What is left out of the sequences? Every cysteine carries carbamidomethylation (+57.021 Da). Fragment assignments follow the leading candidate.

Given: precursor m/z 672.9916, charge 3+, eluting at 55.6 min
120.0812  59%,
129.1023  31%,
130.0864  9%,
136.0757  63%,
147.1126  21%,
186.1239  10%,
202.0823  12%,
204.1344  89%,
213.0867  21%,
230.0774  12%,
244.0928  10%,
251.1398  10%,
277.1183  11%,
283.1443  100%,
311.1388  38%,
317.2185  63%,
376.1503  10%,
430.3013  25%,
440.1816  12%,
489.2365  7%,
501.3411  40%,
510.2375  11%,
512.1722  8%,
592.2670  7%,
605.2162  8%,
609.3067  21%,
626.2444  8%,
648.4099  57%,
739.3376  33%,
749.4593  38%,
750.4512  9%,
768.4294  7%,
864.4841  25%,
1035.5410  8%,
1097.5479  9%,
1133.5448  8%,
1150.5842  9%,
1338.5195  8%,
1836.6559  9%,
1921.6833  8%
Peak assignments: 120.0812 (F immonium), 129.1023 (y1-H2O), 130.0864 (y1-NH3), 136.0757 (Y immonium), 147.1126 (y1), 186.1239 (y2-H2O), 202.0823 (internal-ND-CO), 204.1344 (y2), 230.0774 (internal-ND), 244.0928 (internal-QD), 277.1183 (internal-FE), 283.1443 (a2), 311.1388 (b2), 317.2185 (y3), 430.3013 (y4), 440.1816 (b3), 501.3411 (y5), 626.2444 (b5), 648.4099 (y6), 739.3376 (b6), 749.4593 (y7), 864.4841 (y8), 1035.5410 (y10), 1133.5448 (y11-NH3), 1150.5842 (y11)
Candidates, best first:
1. YFEEGLQDGNDTFALLGK, confident, 99%
PTMs: none
Theoretical neutral mass: 2015.9476 Da
Mass error: +2.6 ppm
Intensity explained: 84%
Bond coverage: 14 of 17
Source protein: Tetratricopeptide repeat protein 21B (TTC21B, Q7Z4L5)
Position in protein: 167-184
Protein's organism: Homo sapiens
Stretches of unproven order: Y1-F2, E4-G5, G9-N10

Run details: The sample was obtained from Homo sapiens. The proteins had been digested by trypsin. Fragmentation | HCD.